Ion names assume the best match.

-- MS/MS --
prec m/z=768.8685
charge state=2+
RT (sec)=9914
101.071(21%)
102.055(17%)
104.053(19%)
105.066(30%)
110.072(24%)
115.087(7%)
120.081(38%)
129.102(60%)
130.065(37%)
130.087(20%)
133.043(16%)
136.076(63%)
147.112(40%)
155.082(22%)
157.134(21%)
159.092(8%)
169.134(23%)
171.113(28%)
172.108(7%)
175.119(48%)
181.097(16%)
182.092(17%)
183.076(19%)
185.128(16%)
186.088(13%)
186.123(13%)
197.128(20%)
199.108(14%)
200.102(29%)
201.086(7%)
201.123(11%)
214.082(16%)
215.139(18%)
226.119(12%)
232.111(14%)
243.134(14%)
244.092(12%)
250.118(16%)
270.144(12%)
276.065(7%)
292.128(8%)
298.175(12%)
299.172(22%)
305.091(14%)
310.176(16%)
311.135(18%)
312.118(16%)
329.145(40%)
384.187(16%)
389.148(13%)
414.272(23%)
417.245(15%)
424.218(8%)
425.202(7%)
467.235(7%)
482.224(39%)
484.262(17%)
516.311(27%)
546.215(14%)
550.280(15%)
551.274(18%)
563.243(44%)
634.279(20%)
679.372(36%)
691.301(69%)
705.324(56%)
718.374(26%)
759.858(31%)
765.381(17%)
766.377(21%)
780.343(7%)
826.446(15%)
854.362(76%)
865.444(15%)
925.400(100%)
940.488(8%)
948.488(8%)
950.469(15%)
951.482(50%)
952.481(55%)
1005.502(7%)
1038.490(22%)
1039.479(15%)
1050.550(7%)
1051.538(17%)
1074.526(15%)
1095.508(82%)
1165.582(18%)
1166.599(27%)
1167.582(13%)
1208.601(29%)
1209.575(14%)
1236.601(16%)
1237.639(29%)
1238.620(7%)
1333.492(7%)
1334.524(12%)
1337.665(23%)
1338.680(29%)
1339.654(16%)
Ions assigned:
y1: 175.119
y4: 563.243
y5: 634.279
y6: 691.301
y7: 854.362
y8: 925.400
y9: 1038.490
y10: 1095.508
y11: 1208.601
b2: 200.102
b3: 329.145
y4-NH3: 546.215
b2-H2O: 182.092
b2-NH3: 183.076
b3-H2O: 311.135
b3-NH3: 312.118
b4-H2O: 424.218
b4-NH3: 425.202
b5-NH3: 482.224
a1: 101.071
a2: 172.108
precursor-H2O++: 759.858
int(GAP): 226.119
int(AYG): 292.128
immonium E: 102.055
immonium M: 104.053
immonium C(cam): 133.043
immonium Y: 136.076
First choice: QAELGLAYGAPC[+57.0215]MR
Chance of being right: 99%
Alternatives: none in contention
Chemical formula: C65H105N19O20S2
Matched intensity: 39%
Taxon: Homo sapiens
Neutral mass: 1535.722 Da
Residues whose order the peaks leave open: Q1-A2, P11-M13

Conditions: The material is from Homo sapiens. Sample conditions: material: ejaculated spermatozoa. Proteolysis was carried out with trypsin. Note that fragmentation was by HCD.